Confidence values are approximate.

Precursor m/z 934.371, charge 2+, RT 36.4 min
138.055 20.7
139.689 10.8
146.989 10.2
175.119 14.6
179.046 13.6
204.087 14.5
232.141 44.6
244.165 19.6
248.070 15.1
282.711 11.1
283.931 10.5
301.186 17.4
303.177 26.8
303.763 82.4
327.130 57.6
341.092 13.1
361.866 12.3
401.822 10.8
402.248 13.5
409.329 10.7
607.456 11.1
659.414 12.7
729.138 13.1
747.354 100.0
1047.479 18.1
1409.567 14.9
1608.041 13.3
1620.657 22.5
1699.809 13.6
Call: SC(cam)PNDC(cam)SNWGQC(cam)VAGR, 99%
PTMs: carbamidomethylation on C2, carbamidomethylation on C6 and carbamidomethylation on C12
Calculated monoisotopic mass: 1866.7196 Da
Intensity explained: 50%
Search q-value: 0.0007
Protein: Tenascin (TNC, A0A3Q2HD92)
Position in protein: 593-608
Taxon: Equus caballus
Measured neutral mass: 1866.727 Da
Order taken from the database: S1-C2, P3-N4, D5-S7, N8-W9, G10-C12
What each peak is: 175.119 -> y1 | 232.141 -> y2 | 248.070 -> b2 | 303.177 -> y3 | 327.130 -> PND internal | 402.248 -> y4 | 747.354 -> y7 | 1047.479 -> y9 | 1409.567 -> y12 | 1620.657 -> y14

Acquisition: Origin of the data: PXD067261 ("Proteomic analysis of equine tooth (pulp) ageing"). This one is from Equus caballus. Conditions of this sample: material: dental pulp of cheek tooth; extract: guanidine hydrochloride extract. Enzymatic digestion was performed using trypsin. Acquisition was done on Q Exactive HF.